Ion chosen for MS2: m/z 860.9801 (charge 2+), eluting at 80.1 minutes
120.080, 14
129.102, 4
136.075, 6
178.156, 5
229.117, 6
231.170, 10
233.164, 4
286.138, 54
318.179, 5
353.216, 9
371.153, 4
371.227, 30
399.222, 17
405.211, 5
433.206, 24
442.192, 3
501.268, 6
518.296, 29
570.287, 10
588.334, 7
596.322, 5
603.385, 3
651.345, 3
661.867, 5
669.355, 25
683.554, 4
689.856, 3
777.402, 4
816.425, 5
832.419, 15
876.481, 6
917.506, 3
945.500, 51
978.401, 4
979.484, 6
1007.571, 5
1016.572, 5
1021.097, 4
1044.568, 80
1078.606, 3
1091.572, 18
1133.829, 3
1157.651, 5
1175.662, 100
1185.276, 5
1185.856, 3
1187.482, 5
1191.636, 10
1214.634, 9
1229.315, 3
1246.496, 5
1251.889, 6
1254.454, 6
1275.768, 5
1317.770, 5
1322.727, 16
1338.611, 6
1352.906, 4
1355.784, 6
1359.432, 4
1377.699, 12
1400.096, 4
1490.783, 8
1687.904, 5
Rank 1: LDGLFPASDAKVYLVL (99%)
Formula: C82H129N17O23
Monoisotopic mass: 1719.9447 Da
Explained intensity: 48%
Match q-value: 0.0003
Fragment ions: {"120.08": "imm. F", "136.08": "imm. Y", "229.12": "b2", "231.17": "y2", "286.14": "b3", "318.18": "int(GLF)", "371.15": "int(PASD)", "371.23": "a4", "399.22": "b4", "433.21": "int(DGLF)", "442.19": "int(PASDA)", "570.29": "int(PASDAK)", "588.33": "y11(2+)", "661.87": "y12(2+)", "1007.57": "y9", "1078.61": "y10", "1157.65": "y11-H2O", "1175.66": "y11", "1214.63": "b12", "1322.73": "y12", "1377.70": "b13", "1490.78": "b14"}

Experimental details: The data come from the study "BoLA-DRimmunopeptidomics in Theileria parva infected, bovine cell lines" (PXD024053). The sample analysed here came from Bos taurus. Prep note: protease digestion skipped.